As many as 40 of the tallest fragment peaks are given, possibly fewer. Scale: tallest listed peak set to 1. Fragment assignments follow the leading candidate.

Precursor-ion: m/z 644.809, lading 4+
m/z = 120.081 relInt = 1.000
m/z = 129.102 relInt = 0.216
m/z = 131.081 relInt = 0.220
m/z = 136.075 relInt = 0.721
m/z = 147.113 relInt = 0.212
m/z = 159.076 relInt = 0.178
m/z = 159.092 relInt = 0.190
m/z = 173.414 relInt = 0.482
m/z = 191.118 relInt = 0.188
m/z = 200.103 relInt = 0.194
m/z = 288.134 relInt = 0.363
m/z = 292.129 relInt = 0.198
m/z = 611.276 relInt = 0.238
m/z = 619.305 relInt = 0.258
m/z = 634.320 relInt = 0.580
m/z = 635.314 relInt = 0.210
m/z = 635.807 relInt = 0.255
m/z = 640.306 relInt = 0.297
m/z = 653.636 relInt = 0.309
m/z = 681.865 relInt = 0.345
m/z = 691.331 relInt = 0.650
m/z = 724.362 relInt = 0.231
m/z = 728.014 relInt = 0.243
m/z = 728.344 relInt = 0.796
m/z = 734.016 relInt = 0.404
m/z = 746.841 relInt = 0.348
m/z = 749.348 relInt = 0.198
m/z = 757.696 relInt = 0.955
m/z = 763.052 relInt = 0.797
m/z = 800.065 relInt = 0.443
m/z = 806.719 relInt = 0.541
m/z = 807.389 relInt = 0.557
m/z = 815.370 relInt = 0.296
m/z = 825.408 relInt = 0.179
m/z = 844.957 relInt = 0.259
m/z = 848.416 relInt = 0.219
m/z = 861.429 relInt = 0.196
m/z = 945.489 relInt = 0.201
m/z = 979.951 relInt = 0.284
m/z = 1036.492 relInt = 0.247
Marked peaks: y1 +K 147.113 | y5 634.320 | y6 +D 749.348 | y7 +V 848.416 | y12^2+ 746.841 | y13^2+ +H 815.370 | y16^2+ +SEL 979.951 | y16^3+ 653.636 | y17^2+ +L 1036.492 | y17^3+ 691.331 | y18^3+ +Q 734.016 | y19^3+ +A 757.696 | y20^3+ +F 806.719 | b2 +GT 159.076 | y1-H2O 129.102 | b3-H2O 288.134 | a2 131.081 | precursor-H2O^4+ 640.306 | int. AQ 200.103 | imm(F) 120.081
Leading candidate: GTFAQLSELHC[Trioxidation]DKLHVDPENFK - high, 85%; none of these - very low, 15%
Matched intensity: 52% | Bond coverage: 11 of 21 | Measured neutral mass: 2575.207 Da | Stretches of unproven order: G1-T2, S7-L9, C11-H15, P18-F21

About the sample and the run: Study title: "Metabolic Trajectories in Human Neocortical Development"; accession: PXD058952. The sample was obtained from Homo sapiens. Protein digestion was performed with trypsin. Tandem mass spectra were obtained on Orbitrap Fusion by means of HCD fragmentation.